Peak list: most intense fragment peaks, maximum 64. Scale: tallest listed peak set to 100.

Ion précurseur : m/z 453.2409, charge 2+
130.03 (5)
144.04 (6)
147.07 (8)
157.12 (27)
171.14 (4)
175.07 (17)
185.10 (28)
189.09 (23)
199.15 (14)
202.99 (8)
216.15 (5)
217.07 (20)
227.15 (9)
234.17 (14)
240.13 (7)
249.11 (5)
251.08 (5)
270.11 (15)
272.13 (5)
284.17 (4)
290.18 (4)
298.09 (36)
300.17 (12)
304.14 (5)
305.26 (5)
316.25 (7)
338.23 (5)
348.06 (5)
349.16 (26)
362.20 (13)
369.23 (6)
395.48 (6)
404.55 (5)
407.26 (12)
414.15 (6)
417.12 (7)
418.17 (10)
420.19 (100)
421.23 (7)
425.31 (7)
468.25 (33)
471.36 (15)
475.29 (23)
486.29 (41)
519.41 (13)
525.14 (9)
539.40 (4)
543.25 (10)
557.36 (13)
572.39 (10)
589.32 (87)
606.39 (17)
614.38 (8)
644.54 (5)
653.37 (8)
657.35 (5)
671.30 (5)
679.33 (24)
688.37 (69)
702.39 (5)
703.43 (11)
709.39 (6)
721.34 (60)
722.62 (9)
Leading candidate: AIDSVASSR
Match confidence: 99%
Lower-ranked matches: none
PTMs: none; Molecular formula: C36H64N12O15; Monoisotopic mass: 904.4614 Da; Mass error: +6.4 ppm; Share of listed intensity explained: 49%; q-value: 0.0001; Source protein: ATP synthase F1 subunit gamma protein, putative (CGC20_21900, A0A3S7WWT4); Protein positions: 91-99; Organism: Leishmania donovani; Precursor neutral mass: 904.467 Da; Order not shown by the fragments: A1-I2
Fragment matches:
ion	m/z
a2+ or y1-H2O+	157.12
y1+	175.07
b2+	185.10
a3+	272.13
b3+	300.17
y3+	349.16
b4-H2O+	369.23
y4+	420.19
y4+ 13C	421.23
b5-H2O+	468.25
b5+	486.29
y5+	519.41
b6+	557.36
y6-NH3+	589.32
y6+	606.39
y7+	721.34

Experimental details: This one is from Leishmania donovani. The sample: strain: HU3; material: promastigote cells; time: mid-logarithmic growth phase; medium: RPMI with 10% fetal bovine serum and hemin. Protease for the digest: trypsin. Instrument = LTQ Orbitrap Velos. Fragments were measured at unit resolution, so match them within 0.5 m/z.